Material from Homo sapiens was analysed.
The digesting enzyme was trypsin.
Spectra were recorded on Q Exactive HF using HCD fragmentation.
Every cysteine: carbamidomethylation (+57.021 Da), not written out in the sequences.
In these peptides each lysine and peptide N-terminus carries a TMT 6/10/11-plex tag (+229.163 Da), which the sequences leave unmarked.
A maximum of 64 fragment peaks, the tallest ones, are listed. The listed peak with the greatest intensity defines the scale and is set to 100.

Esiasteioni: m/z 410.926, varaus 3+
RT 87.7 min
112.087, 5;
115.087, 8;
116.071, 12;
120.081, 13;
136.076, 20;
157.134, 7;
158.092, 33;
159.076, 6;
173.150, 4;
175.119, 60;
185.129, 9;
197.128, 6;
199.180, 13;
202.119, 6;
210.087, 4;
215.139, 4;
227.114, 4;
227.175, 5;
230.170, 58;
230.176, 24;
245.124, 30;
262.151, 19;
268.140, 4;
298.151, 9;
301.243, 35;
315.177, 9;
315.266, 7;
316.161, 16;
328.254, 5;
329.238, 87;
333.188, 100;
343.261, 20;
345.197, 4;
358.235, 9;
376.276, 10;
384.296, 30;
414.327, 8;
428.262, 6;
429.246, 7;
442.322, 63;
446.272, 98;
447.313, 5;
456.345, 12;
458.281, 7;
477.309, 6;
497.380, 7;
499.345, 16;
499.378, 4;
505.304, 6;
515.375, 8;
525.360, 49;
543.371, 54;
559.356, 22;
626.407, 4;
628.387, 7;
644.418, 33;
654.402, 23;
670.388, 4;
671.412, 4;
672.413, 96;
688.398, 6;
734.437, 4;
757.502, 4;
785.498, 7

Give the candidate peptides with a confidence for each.
VLTEIIASR
Match confidence: very strong, 99%

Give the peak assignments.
{"112.087": "Imm-R-NH3", "157.134": "int. IA-CO", "158.092": "y1-NH3", "159.076": "int. AS", "175.119": "y1", "185.129": "int. IA", "197.128": "int. LT-H2O", "199.180": "int. II-CO", "215.139": "int. LT", "227.175": "int. II", "230.170": "intact tag", "245.124": "y2-NH3", "262.151": "y2", "301.243": "a1", "315.177": "y3-H2O", "316.161": "y3-NH3", "329.238": "b1", "333.188": "y3", "414.327": "a2", "428.262": "y4-H2O", "429.246": "y4-NH3", "442.322": "b2", "446.272": "y4", "515.375": "a3", "525.360": "b3-H2O", "543.371": "b3", "559.356": "y5", "644.418": "a4", "654.402": "b4-H2O", "670.388": "y6-H2O", "672.413": "b4", "688.398": "y6", "757.502": "a5", "785.498": "b5"}

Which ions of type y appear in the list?
y1, y2, y3, y4, y5 and y6.

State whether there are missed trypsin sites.
No, none.

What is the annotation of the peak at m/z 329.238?
The signal at m/z 329.238 is annotated b1: the first residue (V), charge 1+.

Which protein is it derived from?
Annexin A5 (ANXA5, P08758), residues 109 to 117.